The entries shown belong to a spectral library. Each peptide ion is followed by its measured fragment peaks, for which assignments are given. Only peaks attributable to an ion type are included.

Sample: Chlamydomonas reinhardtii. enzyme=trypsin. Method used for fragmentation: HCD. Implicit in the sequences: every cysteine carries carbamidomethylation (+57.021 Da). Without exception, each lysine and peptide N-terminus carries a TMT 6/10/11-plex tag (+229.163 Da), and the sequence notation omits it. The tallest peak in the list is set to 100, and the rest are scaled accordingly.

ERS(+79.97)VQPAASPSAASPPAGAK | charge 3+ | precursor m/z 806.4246
141.102(6) internal-PA-CO,157.096(11) internal-SP-CO,167.081(8) internal-SP-H2O,169.097(12) internal-PA,185.091(13) internal-SP,
230.169(20) tag ion,238.118(7) internal-ASP-H2O,256.128(8) internal-ASP,266.149(5) internal-PPA,327.165(7) internal-PAAS,
336.714(34) y5 2+,342.204(8) b4-H3PO4 2+,376.274(25) y1,385.240(80) y6 2+,406.232(5) b5-H3PO4 2+,
414.197(5) internal-PSAAS,447.311(11) y2,455.221(20) b5 2+,490.278(6) b7-H3PO4 2+,504.332(41) y3,
525.796(6) b8-H3PO4 2+,539.266(11) b7 2+,569.312(16) b9-H3PO4 2+,574.785(8) b8 2+,575.369(28) y4,
584.332(7) b3-H3PO4,609.294(26) b9-H2O 2+,661.355(11) b11-H3PO4 2+,672.421(79) y5,683.405(7) b4-H3PO4,
696.873(10) b12-H3PO4 2+,701.336(11) b11-H2O 2+,732.393(7) b13-H3PO4 2+,736.856(7) b12-H2O 2+,769.474(100) y6,
775.907(7) b14-H3PO4 2+,811.459(10) b5-H3PO4,856.506(19) y7,909.435(15) b5,927.543(8) y8,
1050.588(7) b8-H3PO4,1137.611(9) b9-H3PO4,1182.663(6) y11,1217.586(5) b9-H2O,1550.805(5) b14-H3PO4
Assignment confidence: 99%